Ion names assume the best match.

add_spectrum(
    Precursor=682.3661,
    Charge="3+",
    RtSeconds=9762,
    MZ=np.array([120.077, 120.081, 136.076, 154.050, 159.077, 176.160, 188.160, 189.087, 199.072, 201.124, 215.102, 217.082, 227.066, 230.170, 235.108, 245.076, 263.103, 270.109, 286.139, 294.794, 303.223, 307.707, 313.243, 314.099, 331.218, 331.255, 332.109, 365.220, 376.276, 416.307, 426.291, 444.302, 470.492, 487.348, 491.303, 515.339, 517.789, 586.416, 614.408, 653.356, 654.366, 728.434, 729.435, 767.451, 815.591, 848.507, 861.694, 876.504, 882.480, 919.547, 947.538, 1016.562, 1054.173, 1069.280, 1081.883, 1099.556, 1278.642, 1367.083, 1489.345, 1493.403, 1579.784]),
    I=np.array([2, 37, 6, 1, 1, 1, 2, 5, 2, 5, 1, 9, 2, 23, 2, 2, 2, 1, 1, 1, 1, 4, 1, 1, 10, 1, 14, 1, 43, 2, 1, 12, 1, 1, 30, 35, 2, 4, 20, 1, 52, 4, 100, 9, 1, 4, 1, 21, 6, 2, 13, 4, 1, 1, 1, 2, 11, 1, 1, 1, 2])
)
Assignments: 376.276 is y1, 491.303 is y2, 654.366 is y3, 767.451 is y4, 882.480 is y5, 331.218 is b1, 444.302 is b2, 515.339 is b3, 614.408 is b4, 729.435 is b5, 876.504 is b6, 947.538 is b7, 1278.642 is b10, 426.291 is b2-H2O, 1016.562 is b8-H2O, 303.223 is a1, 416.307 is a2, 487.348 is a3, 586.416 is a4, 848.507 is a6, 919.547 is a7, 159.077 is int(AS), 189.087 is int(SE-CO), 199.072 is int(SE-H2O), 215.102 is int(VD), 217.082 is int(SE), 227.066 is int(ED-H2O), 235.108 is int(DF-CO), 245.076 is int(ED), 263.103 is int(DF), 286.139 is int(AVD), 314.099 is int(SED-H2O), 332.109 is int(SED), 120.081 is imm F, 136.076 is imm Y, 230.170 is tag ion
Shortlist:
- (tmt)-TIAVDFASEDIYDK(tmt) (0.99)
Modified residues: a TMT 6/10/11-plex tag on the N-terminus and a TMT 6/10/11-plex tag on K14
Calculated mass: 2044.0770 Da
Mass error: -0.3 ppm
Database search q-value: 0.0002
Source protein: Very-long-chain 3-oxoacyl-CoA reductase (HSD17B12, Q53GQ0)
Residues: 104-117
Precursor neutral mass: 2044.076 Da
Residues whose order the peaks leave open: S8-E9

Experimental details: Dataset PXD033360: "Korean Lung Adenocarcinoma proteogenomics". Sample organism: Homo sapiens. Sample details: material: lung tissue; clinical group: never-smoker lung adenocarcinoma without EGFR or ALK alteration; extract: tryptic peptides, high-pH reversed-phase fraction, global proteome; fraction: 10. Digestion protease: trypsin. The fragmentation method was HCD, and the measurements were made on Q Exactive.